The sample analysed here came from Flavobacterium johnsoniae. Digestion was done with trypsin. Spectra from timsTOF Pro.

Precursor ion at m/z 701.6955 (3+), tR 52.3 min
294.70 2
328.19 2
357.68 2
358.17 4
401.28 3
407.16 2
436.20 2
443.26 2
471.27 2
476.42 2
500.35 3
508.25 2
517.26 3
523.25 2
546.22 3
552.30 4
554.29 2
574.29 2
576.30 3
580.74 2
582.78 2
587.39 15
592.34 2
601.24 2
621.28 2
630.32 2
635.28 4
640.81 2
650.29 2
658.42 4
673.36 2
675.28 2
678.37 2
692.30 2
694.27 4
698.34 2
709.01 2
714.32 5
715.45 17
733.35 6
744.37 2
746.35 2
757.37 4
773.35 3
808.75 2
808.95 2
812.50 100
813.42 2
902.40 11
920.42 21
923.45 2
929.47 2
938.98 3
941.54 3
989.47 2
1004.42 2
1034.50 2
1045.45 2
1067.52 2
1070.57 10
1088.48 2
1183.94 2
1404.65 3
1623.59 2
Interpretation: QVFLEDMGLEEPGASVLIR (confidence 0.99)
Modified residues: none
Calculated monoisotopic mass: 2102.0718 Da
Explained intensity: 61%
Species: Flavobacterium johnsoniae
Fragment annotation: 401.28 -> y3, 500.35 -> y4, 587.39 -> y5, 658.42 -> y6, 715.45 -> y7, 812.50 -> y8, 941.54 -> y9, 471.27 -> y9++, 1070.57 -> y10, 592.34 -> y11++, 920.42 -> b8, 929.47 -> y17-H2O++, 902.40 -> b8-H2O